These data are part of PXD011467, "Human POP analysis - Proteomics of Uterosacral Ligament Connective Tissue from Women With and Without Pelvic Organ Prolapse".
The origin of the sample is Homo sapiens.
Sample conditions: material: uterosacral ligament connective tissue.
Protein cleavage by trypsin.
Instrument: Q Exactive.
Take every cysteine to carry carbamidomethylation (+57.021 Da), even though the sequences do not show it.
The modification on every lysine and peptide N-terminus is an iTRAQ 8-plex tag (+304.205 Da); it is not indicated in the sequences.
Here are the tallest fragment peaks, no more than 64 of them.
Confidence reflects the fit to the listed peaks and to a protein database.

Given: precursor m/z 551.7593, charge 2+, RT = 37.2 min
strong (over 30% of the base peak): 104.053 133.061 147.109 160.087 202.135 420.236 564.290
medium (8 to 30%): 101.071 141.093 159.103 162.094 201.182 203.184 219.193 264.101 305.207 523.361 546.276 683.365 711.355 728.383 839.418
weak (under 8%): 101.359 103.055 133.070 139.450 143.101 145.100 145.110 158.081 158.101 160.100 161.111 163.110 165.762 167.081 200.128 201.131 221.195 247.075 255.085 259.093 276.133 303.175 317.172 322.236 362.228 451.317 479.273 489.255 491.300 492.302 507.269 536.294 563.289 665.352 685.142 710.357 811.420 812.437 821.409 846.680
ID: DSGFQMN
Chance of being right: 0.98
Modifications: only the fixed ones
Monoisotopic mass: 1101.5068 Da
Precursor mass error: -2.5 ppm
Share of listed intensity explained: 47%
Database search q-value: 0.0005
Protein match: Serotransferrin (TF, P02787)
Location: 123-129
Precursor neutral mass: 1101.504 Da
Ion assignments: 133.06 -> y1, 564.29 -> b3, 420.24 -> b1, 104.05 -> imm(M), 711.36 -> b4, 683.37 -> a4, 839.42 -> b5, 101.07 -> imm(Q), 546.28 -> b3-18, 264.10 -> y2, 811.42 -> a5, 507.27 -> b2, 247.08 -> y2-17, 489.26 -> b2-18, 536.29 -> a3, 821.41 -> b5-18, 479.27 -> a2, 276.13 -> int FQ